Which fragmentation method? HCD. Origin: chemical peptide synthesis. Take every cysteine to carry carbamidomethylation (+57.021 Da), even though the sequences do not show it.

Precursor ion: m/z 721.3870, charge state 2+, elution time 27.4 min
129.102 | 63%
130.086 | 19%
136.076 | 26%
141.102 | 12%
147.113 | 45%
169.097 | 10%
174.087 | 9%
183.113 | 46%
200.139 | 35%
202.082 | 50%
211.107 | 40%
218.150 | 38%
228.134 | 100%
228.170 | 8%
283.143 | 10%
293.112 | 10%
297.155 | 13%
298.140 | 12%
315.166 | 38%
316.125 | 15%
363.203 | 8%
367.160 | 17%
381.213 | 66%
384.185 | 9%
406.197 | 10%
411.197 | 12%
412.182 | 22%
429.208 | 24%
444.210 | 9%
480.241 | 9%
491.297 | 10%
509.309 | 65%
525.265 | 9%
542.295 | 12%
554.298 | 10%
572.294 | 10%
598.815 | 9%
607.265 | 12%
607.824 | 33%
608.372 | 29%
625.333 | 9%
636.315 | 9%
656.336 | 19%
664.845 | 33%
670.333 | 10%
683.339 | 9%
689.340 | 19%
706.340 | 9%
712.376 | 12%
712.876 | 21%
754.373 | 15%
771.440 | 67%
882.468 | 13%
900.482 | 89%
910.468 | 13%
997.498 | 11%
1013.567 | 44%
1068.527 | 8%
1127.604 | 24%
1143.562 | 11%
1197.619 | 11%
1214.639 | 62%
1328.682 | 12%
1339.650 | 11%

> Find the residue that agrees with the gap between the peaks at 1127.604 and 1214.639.
The difference is 87.035, which corresponds to serine (S), residue mass 87.032.

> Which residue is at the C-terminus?
K = lysine.

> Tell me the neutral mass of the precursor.
It comes to 1440.759 Da, via (m/z − 1.00728) × 2.

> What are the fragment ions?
{"147.113": "y1 +K", "218.150": "y2 +A", "381.213": "y3 +Y", "509.309": "y4 +K", "608.372": "y5 +V", "771.440": "y6 +Y", "900.482": "y7 +E", "1013.567": "y8 +L", "1127.604": "y9 +N", "1214.639": "y10 +S", "607.824": "y10^2+", "1328.682": "y11 +N", "664.845": "y11^2+", "228.134": "b2 +LN", "315.166": "b3 +S", "429.208": "b4 +N", "542.295": "b5 +L", "129.102": "y1-18", "130.086": "y1-17", "363.203": "y3-18", "491.297": "y4-18", "882.468": "y7-18", "1197.619": "y10-17", "598.815": "y10-18^2+", "656.336": "y11-17^2+", "211.107": "b2-17", "297.155": "b3-18", "298.140": "b3-17", "411.197": "b4-18", "412.182": "b4-17", "525.265": "b5-17", "200.139": "a2", "712.376": "parent-18^2+", "712.876": "parent-17^2+", "174.087": "internal NS-28", "202.082": "internal NS", "228.170": "internal VK", "293.112": "internal EY", "316.125": "internal NSN", "406.197": "internal LEY", "444.210": "internal SNLE", "554.298": "internal YVKY", "136.076": "imm(Y)"}

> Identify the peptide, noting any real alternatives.
* LNSNLEYVKYAK: 99%

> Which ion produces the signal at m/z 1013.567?
The m/z 1013.567 peak is y8, meaning the last 8 residues (LEYVKYAK), charge 1+.

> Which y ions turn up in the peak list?
y1, y2, y3, y4, y5, y6, y7, y8, y9, y10 and y11.